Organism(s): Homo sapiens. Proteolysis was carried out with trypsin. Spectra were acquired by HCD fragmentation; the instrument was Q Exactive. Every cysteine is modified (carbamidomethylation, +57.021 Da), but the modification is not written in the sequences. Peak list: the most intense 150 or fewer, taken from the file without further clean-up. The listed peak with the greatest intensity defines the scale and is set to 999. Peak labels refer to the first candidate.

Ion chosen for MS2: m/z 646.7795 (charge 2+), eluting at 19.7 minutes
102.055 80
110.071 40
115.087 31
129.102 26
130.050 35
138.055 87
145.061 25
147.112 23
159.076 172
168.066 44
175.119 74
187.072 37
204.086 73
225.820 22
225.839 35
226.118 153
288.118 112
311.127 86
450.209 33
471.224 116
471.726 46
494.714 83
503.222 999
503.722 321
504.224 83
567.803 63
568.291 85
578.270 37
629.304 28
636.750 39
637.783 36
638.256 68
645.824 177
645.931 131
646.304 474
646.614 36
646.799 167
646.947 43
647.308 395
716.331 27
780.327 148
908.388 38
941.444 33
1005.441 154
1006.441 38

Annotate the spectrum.
175.119  y1 +R
450.209  y3 +QM[+15.9949]
578.270  y4 +Q
780.327  y6 +SD
908.388  y7 +Q
1005.441  y8 +P
503.222  y8++
159.076  b2 +TG
288.118  b3 +E
716.331  y6-CH4SO
941.444  y8-CH4SO
471.224  y8-CH4SO++
494.714  y8-NH3++
187.072  GE internal
226.118  PQ internal
102.055  imm(E)
471.726  y8-CH4SO++ M+1
503.722  y8++ M+1
504.224  y8++ M+2
1006.441  y8 M+1

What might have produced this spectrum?
TGEPQSDQQM[+15.9949]R (very strong)

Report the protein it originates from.
Multidrug and toxin extrusion protein 1 (SLC47A1, Q96FL8), residues 512 to 522.

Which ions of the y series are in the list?
y1, y3, y4, y6, y7 and y8.

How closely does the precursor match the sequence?
-1.4 ppm, based on a calculated m/z of 646.7804.

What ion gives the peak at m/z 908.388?
For m/z 908.388, the assignment is y7: the last 7 residues (QSDQQMR), charge 1+.